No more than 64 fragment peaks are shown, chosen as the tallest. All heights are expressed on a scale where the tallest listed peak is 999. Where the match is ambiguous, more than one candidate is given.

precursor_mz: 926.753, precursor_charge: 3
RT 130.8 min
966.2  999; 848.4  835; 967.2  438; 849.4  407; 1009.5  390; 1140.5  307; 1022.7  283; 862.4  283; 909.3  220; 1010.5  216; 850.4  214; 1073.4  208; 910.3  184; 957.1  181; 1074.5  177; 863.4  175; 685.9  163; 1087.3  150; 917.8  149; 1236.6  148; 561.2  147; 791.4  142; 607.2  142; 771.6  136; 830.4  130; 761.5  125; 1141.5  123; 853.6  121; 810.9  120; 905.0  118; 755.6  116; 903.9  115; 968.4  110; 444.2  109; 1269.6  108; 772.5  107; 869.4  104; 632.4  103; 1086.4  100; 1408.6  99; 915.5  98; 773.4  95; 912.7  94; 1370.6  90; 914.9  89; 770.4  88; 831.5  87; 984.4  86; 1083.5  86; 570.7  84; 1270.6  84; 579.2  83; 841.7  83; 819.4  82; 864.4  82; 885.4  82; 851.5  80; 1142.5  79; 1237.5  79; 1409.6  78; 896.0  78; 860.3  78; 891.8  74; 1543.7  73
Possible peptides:
#1 C(+39.99)WGGYKIPGAYGDTEMFTEEDIKK, probability 70%
Identified fragments: {"444.2": "b4+", "579.2": "a5+", "607.2": "b5+", "632.4": "y5+", "685.9": "y11++", "755.6": "b14++", "761.5": "y6+", "810.9": "b15-H2O++", "830.4": "b7-H2O+", "831.5": "b7-H2O+ isotope", "848.4": "b7+", "849.4": "b7+ isotope", "853.6": "y14++", "862.4": "y7+", "863.4": "y7+ isotope", "885.4": "b16++", "957.1": "y17-H2O++", "966.2": "y17++", "984.4": "b9-H2O+", "1009.5": "y8+", "1010.5": "y8+ isotope", "1022.7": "y18++", "1073.4": "b10+", "1074.5": "b10+ isotope", "1086.4": "y19++", "1140.5": "y9+", "1141.5": "y9+ isotope", "1236.6": "b11+", "1237.5": "b11+ isotope", "1269.6": "y10+", "1270.6": "y10+ isotope", "1370.6": "y11+", "1408.6": "b13+", "1409.6": "b13+ isotope"}

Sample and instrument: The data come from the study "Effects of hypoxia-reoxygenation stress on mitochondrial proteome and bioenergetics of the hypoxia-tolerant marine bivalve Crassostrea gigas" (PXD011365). The sample derives from Magallana gigas. Conditions of this sample: material: gill mitochondria; extract: phosphoprotein-enriched mitochondrial proteins. The protease here was trypsin. Fragmentation = CID. Fragments were measured at unit resolution, so match them within 0.5 m/z.